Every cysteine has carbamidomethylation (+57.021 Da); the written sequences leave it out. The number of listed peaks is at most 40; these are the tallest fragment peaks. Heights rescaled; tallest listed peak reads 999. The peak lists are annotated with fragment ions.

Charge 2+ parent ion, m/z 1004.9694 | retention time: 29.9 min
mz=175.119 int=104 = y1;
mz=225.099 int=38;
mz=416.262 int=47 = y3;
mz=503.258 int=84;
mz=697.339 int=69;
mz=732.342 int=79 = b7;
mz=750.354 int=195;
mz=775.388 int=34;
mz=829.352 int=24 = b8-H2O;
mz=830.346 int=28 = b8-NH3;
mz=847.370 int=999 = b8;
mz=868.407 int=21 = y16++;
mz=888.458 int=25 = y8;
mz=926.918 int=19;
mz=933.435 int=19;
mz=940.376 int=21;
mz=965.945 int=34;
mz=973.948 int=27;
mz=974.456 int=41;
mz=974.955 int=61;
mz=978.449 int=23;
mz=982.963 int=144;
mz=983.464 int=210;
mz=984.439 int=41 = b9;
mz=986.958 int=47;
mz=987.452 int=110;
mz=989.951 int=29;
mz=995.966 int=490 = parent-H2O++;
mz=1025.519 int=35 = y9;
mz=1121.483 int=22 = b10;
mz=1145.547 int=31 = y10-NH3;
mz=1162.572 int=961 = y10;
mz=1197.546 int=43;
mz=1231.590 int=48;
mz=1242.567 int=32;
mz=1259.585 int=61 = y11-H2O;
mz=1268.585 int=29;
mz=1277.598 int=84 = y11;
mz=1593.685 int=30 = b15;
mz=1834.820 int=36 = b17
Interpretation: WSGSASRN[Deamidated]HHGSAQEQLR (strong)
Formula: C82H125N31O29 | Monoisotopic mass: 2007.9259 Da | Explained intensity: 70% | Cleavages seen: 7 of 17 | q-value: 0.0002 | Observed mass: 2007.924 Da | Residues whose order the peaks leave open: W1-S2, G3-R7, G11-E15, Q16-L17

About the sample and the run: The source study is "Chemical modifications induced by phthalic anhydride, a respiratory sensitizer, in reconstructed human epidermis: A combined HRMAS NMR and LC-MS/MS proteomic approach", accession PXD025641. Sampled organism(s): Homo sapiens. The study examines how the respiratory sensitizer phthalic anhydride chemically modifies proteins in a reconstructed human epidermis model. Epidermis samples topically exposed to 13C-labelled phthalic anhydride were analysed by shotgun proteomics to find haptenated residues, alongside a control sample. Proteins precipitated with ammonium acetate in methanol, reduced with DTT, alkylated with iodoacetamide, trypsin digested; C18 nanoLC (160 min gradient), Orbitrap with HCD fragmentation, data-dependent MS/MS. Conditions of this sample: material: reconstructed human epidermis. The digestion used trypsin. What were the spectra measured on? Q Exactive HF.